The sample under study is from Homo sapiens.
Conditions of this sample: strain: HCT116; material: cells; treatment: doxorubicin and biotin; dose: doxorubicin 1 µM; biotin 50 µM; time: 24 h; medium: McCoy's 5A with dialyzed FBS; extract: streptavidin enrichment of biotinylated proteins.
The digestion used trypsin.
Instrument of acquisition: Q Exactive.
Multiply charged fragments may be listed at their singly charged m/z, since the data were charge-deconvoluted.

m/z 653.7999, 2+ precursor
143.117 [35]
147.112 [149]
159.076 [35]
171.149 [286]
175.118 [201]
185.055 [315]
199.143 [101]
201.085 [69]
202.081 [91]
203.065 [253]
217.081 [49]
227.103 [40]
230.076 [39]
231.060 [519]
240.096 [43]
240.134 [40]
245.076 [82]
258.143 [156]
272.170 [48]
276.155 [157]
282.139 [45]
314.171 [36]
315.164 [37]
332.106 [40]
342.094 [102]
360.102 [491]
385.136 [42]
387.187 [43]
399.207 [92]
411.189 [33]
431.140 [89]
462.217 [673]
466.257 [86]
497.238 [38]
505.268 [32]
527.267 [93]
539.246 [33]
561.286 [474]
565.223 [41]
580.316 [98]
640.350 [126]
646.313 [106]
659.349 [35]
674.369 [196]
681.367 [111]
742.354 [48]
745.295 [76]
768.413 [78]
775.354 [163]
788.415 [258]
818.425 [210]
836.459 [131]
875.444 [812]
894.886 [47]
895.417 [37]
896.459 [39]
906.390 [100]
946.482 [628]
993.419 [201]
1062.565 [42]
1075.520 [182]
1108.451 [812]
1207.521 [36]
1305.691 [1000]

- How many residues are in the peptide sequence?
  11 residues.

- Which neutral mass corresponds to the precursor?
  A neutral mass of 1305.585 Da follows from (m/z − 1.00728) × 2.

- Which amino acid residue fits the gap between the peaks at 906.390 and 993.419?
  It works out to 87.029, which fits serine (S) (residue mass 87.032).

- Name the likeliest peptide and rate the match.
  * VVDSMEDEVQR, 0.98

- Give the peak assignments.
  - 171.15: a2
- 175.12: y1
- 199.14: b2
- 314.17: b3
- 646.31: y5
- 775.35: y6
- 906.39: y7
- 993.42: y8
- 1108.45: y9
- 1207.52: y10